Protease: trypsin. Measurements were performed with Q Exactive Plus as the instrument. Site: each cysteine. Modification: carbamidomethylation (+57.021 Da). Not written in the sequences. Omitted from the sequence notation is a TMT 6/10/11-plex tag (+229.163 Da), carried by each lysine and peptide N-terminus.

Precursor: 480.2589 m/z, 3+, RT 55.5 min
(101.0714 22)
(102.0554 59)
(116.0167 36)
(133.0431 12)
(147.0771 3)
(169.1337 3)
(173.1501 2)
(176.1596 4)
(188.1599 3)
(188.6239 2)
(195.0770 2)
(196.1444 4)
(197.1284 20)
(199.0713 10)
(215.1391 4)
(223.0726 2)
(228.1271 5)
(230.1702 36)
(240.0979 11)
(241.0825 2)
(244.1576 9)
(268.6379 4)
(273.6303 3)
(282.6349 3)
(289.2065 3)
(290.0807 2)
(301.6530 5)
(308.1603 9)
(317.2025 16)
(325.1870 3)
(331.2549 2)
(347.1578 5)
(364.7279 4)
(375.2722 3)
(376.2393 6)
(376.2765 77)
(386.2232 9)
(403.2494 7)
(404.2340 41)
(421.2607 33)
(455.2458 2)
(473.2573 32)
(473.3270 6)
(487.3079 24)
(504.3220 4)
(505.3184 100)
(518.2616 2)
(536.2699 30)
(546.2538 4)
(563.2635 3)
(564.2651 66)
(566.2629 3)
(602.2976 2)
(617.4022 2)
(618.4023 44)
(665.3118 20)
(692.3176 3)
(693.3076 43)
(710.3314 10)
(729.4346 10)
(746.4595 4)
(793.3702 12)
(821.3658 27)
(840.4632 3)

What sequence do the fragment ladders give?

Given a precursor m/z of 480.2589 and a charge of 3+, the neutral mass equals 1437.755 Da.

y series from the C-terminal end, starting value H2O + H+ (19.018):
y1 376.2765: +357.2587 = K(+229.16)
y2 505.3184: +129.0419 = E
y3 618.4023: +113.0839 = L/I
y4 746.4595: +128.0572 = Q
From the final y ion to the whole peptide (MH+): 692.30 = a gap, not read here

b-ion series, N-terminus onward, starting at 1.007 (a proton):
b1 317.2025: +316.1952 = S with the terminal +229.16
b2 404.2340: +87.0315 = S
b3 564.2651: +160.0311 = C(+57.02)
b4 693.3076: +129.0425 = E
b5 821.3658: +128.0582 = Q
Remainder from the last b ion to MH+ minus water: 599.39 = a gap, not read here

The matched peptide is SSCEQLEK, calculated mass 1437.754 Da. The ladders do not distinguish L from I.

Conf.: high
Annotation: {"Q immonium": 101.0714, "E immonium": 102.0554, "C(cam) immonium": 133.0431, "intact tag": 230.1702, "y2-H2O^2": 244.1576, "a1": 289.2065, "int CE": 290.0807, "b1": 317.2025, "y4-H2O^2": 364.7279, "a2": 376.2393, "y1": 376.2765, "b2-H2O": 386.2232, "b2": 404.2340, "y2-H2O": 487.3079, "y2": 505.3184, "a3": 536.2699, "b3-H2O": 546.2538, "b3": 564.2651, "y3": 618.4023, "a4": 665.3118, "b4": 693.3076, "y4-NH3": 729.4346, "y4": 746.4595, "a5": 793.3702, "b5": 821.3658}